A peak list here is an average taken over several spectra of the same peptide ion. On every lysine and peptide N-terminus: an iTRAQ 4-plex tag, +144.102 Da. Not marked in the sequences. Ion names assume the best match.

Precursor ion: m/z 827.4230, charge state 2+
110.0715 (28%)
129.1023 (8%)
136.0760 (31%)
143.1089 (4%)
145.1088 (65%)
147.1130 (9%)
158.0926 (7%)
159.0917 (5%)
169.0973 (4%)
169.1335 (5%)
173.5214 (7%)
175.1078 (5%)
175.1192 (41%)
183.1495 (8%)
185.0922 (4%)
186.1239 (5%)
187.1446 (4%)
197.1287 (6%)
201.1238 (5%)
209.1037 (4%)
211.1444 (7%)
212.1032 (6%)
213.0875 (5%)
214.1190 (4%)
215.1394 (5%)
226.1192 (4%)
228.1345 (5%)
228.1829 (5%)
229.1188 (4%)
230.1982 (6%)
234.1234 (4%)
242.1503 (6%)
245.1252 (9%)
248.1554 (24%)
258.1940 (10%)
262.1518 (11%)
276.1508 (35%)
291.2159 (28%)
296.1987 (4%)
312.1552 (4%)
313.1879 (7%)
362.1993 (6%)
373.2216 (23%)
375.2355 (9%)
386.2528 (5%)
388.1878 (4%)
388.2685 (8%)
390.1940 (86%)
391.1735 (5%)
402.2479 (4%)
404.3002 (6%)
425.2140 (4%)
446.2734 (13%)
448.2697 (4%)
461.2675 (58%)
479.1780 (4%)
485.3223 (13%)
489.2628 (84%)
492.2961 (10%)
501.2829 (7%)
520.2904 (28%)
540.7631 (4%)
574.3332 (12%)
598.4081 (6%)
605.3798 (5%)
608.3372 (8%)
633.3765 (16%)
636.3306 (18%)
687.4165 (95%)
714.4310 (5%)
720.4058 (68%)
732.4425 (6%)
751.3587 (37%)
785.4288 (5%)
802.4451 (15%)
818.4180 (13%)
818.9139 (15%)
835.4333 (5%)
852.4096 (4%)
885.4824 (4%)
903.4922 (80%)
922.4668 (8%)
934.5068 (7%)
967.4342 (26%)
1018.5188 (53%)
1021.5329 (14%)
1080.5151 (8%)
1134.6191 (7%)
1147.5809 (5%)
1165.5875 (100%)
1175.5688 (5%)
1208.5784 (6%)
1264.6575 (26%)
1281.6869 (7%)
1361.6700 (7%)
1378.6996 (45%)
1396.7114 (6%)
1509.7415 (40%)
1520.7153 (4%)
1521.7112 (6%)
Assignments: 145.11 whole tag | 158.09 y1-17 | 175.12 y1 | 186.12 int. NV-28 | 201.12 int. LS | 214.12 int. NV | 229.12 int. DL | 242.15 int. LQ | 245.13 y2-17 | 248.16 a1 | 262.15 y2 | 276.15 b1 | 313.19 int. LQA | 362.20 a2 | 375.24 y3 | 390.19 b2 | 446.27 y4 | 461.27 a3 | 479.18 int. FDTD | 489.26 b3 | 574.33 y5 | 608.34 a4 | 636.33 b4 | 687.42 y6 | 751.36 b5 | 802.45 y7 | 818.42 parent-18^2 | 818.91 parent-17^2 | 852.41 b6 | 885.48 y8-18 | 903.49 y8 | 967.43 b7 | 1018.52 y9 | 1080.52 b8 | 1147.58 y10-18 | 1165.59 y10 | 1208.58 b9 | 1264.66 y11 | 1361.67 y12-17 | 1378.70 y12
Putative peptide: MNVFDTDLQALSR
Confidence in the match: high
Modified residues: only the fixed ones | Explained intensity: 65% | Order not shown by the fragments: none

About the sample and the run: The sample was taken from Plasmodium falciparum. Ion dissociation was performed by HCD.